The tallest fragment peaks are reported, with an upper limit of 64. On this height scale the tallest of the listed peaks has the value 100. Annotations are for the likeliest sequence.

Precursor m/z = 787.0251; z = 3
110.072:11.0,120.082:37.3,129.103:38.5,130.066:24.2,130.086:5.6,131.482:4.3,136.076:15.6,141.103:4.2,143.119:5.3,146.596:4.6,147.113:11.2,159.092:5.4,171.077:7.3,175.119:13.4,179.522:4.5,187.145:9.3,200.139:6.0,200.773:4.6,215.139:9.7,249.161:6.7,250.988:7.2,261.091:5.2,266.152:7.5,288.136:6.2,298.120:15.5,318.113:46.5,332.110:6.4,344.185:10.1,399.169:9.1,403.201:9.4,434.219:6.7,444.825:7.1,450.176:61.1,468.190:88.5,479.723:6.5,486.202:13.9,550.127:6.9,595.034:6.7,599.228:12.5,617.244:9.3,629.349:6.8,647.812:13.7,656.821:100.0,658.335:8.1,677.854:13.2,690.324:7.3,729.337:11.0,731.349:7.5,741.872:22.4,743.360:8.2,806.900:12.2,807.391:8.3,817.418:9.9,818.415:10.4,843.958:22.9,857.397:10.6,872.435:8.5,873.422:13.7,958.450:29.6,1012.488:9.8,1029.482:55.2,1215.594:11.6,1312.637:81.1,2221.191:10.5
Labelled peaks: y12^2+ (656.821), b4-H2O (468.190), y12 (1312.637), y9 (1029.482), int(MEG) (318.113), y1-H2O (129.103), y8 (958.450), y14^2+ (741.872), b2 (298.120), b4 (486.202), y12-H2O^2+ (647.812), b5-H2O (599.228), y11 (1215.594), y1 (147.113), y6 (729.337), immonium H (110.072), y7 (857.397), b5 (617.244), b3 (399.169), y8^2+ (479.723), int(WT) (288.136), y1-NH3 (130.086), immonium W (159.092), int(ME) (261.091)
Best hit: [Gln->pyro-Glu]-QWTSMMEGLPSVATQEANMHK 99%
Modified residues: cyclisation to pyroglutamate on the N-terminus
Molecular formula: C100H155N27O33S3
Calculated mass: 2358.0443 Da
Explained intensity: 58%
From protein: Trinucleotide repeat-containing gene 6B protein (TNRC6B, Q9UPQ9)
Species: Homo sapiens
Precursor neutral mass: 2358.053 Da
Residues whose order the peaks leave open: Q1-W2, M6-E7, G8-L9, S11-V12, E16-H20

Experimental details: The biological source of the sample is Homo sapiens. Digestion enzyme: trypsin. Fragmentation: HCD.